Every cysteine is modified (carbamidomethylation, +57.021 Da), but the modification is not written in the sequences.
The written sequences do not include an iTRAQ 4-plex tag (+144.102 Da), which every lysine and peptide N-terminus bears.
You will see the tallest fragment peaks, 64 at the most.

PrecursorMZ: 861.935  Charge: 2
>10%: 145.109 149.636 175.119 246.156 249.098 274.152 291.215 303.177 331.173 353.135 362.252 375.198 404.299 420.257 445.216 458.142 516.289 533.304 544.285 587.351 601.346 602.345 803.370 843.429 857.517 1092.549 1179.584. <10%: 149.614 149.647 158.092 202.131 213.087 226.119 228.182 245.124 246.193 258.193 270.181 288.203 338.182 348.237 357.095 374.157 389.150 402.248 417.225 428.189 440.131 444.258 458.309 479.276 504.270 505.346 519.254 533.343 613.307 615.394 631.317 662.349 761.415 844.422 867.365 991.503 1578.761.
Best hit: GENVSTTEVEGTLSR (0.99)
Modified residues: only the fixed ones
Formula: C67[13C]3H119N20[15N]O29
Calculated mass: 1721.8554 Da
Share of listed intensity explained: 38%
Cleavages seen: 10 of 14
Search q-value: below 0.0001
From protein: Long-chain fatty acid transport protein 4 (Slc27a4, Q91VE0)
Organism: Mus musculus
Measured neutral mass: 1721.855 Da
Stretches of unproven order: T7-E8, G11-S14
Labelled peaks:
m/z 145.11: tag ion
m/z 158.09: y1-NH3
m/z 175.12: y1
m/z 202.13: b1
m/z 245.12: y2-NH3
m/z 303.18: a2
m/z 331.17: b2
m/z 417.23: a3
m/z 428.19: b3-NH3
m/z 445.22: b3
m/z 516.29: a4
m/z 533.30: y5
m/z 544.29: b4
m/z 613.31: b5-H2O
m/z 631.32: b5
m/z 662.35: y6
m/z 761.42: y7
m/z 991.50: y9
m/z 1092.55: y10
m/z 1179.58: y11

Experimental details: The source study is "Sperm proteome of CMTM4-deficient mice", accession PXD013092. organism=Mus musculus. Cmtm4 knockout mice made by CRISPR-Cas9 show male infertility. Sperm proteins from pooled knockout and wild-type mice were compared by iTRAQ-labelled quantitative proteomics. Sample details: material: sperm; itraq mix: Cmtm4 knockout and wild type. Cleaved with trypsin. The instrument used was Q Exactive.